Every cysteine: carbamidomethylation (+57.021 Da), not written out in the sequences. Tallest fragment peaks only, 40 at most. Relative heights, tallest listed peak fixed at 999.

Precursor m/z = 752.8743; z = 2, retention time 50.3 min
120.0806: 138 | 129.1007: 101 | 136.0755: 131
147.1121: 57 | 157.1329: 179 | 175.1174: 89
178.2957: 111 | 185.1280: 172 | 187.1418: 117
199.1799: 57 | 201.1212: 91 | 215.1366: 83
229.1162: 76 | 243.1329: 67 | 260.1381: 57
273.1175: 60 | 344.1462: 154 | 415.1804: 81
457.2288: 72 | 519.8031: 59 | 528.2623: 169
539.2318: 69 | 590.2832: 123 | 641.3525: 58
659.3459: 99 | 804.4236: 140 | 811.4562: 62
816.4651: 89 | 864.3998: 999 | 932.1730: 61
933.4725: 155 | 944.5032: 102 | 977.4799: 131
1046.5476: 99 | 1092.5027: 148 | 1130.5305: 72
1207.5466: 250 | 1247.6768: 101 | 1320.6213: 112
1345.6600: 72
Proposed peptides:
  ALLDDLPVEFGCR [99%]
Mods: only the fixed ones; Elemental formula: C66H105N17O21S; Calculated mass: 1503.7392 Da; Precursor error: -3.4 ppm; Matched intensity: 57%; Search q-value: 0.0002; Precursor neutral mass: 1503.734 Da; Stretches of unproven order: A1-L2, P7-E9, F10-C12
What each peak is: {"F immonium": 120.0806, "a2": 157.1329, "y1": 175.1174, "b2": 185.1280, "int. LD-CO": 201.1212, "int. LD": 229.1162, "int. LDD": 344.1462, "int. LLDD": 457.2288, "b5": 528.2623, "y4": 539.2318, "b6": 641.3525, "y7": 864.3998, "y8": 977.4799, "y9": 1092.5027, "y10": 1207.5466, "y11": 1320.6213}

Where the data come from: Digest: trypsin. Peptides were fragmented with HCD and the spectra were recorded on LTQ Orbitrap Elite.